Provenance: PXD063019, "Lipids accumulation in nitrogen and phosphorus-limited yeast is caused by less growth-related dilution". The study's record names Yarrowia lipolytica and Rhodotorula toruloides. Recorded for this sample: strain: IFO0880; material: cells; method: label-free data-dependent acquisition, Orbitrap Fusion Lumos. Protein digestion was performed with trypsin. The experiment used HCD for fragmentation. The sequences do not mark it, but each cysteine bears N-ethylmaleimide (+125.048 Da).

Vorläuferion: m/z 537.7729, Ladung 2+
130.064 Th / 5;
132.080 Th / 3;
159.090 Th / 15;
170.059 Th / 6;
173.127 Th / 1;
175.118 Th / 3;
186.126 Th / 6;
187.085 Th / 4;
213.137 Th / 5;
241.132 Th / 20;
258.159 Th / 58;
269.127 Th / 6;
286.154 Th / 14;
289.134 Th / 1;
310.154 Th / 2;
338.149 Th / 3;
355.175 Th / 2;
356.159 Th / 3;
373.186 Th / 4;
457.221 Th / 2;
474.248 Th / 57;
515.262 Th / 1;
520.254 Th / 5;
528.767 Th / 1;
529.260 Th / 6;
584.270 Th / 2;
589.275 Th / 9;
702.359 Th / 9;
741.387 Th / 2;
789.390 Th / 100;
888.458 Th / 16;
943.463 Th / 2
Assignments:
y1	175.118
y4	474.248
y5	589.275
y6	702.359
y7	789.390
y8	888.458
b2	286.154
b3	373.186
y2-NH3	289.134
y4-NH3	457.221
b3-H2O	355.175
a2	258.159
precursor-H2O^2	528.767
precursor-NH3^2	529.260
W immonium	159.090
Top candidate: WVSIDPAMR
P(correct): 0.99
Modifications: none
Formula: C48H75N13O13S
Monoisotopic mass: 1073.5328 Da
Precursor mass error: -1.4 ppm
Matched intensity: 80%
Bond coverage: 6 of 8
Termini: one end was not made by the enzyme